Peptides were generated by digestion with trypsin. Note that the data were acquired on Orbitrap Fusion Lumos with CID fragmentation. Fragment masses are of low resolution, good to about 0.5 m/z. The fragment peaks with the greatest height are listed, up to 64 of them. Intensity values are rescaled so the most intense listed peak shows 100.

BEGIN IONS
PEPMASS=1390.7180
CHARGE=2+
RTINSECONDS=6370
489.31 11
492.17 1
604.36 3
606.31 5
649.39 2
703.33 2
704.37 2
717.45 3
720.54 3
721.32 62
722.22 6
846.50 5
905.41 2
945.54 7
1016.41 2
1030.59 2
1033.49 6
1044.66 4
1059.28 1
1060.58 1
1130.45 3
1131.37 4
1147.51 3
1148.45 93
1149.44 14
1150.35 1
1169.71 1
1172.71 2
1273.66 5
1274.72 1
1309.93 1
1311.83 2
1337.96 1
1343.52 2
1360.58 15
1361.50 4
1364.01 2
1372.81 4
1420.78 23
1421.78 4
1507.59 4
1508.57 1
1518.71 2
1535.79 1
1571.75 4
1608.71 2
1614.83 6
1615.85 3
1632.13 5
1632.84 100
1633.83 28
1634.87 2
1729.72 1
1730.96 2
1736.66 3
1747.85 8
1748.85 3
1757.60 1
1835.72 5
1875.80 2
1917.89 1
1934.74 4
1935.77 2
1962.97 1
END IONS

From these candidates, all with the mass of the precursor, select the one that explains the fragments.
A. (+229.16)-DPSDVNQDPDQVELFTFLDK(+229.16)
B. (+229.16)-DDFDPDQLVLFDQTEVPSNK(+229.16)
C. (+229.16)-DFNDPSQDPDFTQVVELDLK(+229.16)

Answer: C, (+229.16)-DFNDPSQDPDFTQVVELDLK(+229.16). A count of matched b and y ions gives 2 for A, 3 for B and 27 for C.

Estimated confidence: 99%
Peak labels:
- 489.31: y2
- 604.36: y3
- 606.31: b3
- 703.33: b4-H2O
- 717.45: y4
- 721.32: b4
- 722.22: b4 13C
- 846.50: y5
- 905.41: b6
- 945.54: y6
- 1016.41: b7-NH3
- 1033.49: b7
- 1044.66: y7
- 1130.45: b8-H2O
- 1131.37: b8-NH3
- 1148.45: b8
- 1149.44: b8 13C
- 1172.71: y8
- 1273.66: y9
- 1274.72: y9 13C
- 1360.58: b10
- 1361.50: b10 13C
- 1420.78: y10
- 1421.78: y10 13C
- 1507.59: b11
- 1508.57: b11 13C
- 1608.71: b12
- 1614.83: y12-H2O
- 1632.84: y12
- 1633.83: y12 13C
- 1736.66: b13
- 1747.85: y13
- 1748.85: y13 13C
- 1835.72: b14
- 1934.74: b15
- 1935.77: b15 13C